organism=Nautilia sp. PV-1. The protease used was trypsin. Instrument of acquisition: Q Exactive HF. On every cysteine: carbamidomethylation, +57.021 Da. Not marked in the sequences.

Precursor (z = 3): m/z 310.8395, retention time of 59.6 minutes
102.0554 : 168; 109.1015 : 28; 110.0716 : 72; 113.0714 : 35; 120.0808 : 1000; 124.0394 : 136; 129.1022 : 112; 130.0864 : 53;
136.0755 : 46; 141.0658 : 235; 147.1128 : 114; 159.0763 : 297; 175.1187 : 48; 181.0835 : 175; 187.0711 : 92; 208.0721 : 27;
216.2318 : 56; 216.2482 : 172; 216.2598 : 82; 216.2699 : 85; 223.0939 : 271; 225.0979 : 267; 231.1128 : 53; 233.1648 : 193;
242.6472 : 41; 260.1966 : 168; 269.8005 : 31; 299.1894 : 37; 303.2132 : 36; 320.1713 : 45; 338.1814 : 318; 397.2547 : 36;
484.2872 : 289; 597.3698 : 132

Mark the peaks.
y1: 147.1128
y2: 260.1966
y3: 397.2547
y4: 484.2872
y4^2+: 242.6472
y5: 597.3698
y5^2+: 299.1894
b2: 187.0711
y1-18: 129.1022
y1-17: 130.0864
a2: 159.0763
internal SH: 225.0979
internal LSH-18: 320.1713
internal LSH: 338.1814
immonium E: 102.0554
immonium H: 110.0716
immonium F: 120.0808

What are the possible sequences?
GEFLSHLK
Confidence: very high

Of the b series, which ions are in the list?
b2.

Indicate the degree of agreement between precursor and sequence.
That is an error of -0.4 ppm, since the calculated m/z is 310.8396.

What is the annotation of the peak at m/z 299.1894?
The peak at m/z 299.1894 is assigned to y5^2+, which represents the last 5 residues (LSHLK), charge 2+.